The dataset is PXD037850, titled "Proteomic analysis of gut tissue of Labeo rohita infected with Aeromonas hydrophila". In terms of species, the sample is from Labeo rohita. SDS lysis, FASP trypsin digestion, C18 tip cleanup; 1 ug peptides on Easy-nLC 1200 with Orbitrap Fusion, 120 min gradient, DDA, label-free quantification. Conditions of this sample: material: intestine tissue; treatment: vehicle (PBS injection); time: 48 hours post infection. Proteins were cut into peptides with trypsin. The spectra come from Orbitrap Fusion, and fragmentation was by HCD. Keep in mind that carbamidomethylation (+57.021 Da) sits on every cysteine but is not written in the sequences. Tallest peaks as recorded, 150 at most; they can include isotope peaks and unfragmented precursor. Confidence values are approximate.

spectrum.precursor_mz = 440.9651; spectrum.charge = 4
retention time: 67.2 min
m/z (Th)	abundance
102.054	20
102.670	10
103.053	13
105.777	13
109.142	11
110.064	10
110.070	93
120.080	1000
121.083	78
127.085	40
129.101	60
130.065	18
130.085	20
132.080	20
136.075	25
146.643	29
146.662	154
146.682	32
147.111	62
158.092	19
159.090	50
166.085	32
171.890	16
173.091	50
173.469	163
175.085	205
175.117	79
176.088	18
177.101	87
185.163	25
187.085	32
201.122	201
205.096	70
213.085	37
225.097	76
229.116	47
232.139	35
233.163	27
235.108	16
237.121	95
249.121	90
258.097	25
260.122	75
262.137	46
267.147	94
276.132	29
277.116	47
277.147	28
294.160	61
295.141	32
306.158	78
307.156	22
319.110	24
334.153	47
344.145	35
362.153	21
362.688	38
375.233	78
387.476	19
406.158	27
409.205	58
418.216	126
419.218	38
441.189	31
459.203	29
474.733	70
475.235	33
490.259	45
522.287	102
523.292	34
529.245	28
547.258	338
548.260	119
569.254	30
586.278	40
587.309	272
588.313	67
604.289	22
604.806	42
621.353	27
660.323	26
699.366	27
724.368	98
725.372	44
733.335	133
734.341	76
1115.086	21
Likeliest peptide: FFEEFLSHHPDSLR
Probability: 0.99
PTMs: none
Mass error: -0.3 ppm
Bond coverage: 8 of 13
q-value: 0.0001
Protein's organism: Labeo rohita
Stretches of unproven order: F5-L6, S7-H8, S12-L13
Peak annotations: 175.12 y1 +R, 375.23 y3 +SL, 490.26 y4 +D, 587.31 y5 +P, 294.16 y5^2, 724.37 y6 +H, 362.69 y6^2, 474.73 y8^2 +SH, 604.81 y10^2 +FL, 295.14 b2 +FF, 158.09 y1-17, 237.12 y4-17^2, 660.32 y11-18^2, 267.15 a2, 344.15 int SHH-18, 362.15 int SHH, 406.16 int FEE, 459.20 int SHHP, 475.24 int LSHH, 102.05 immonium E, 110.07 immonium H, 120.08 immonium F, 121.08 immonium F+i, 588.31 y5+i, 725.37 y6+i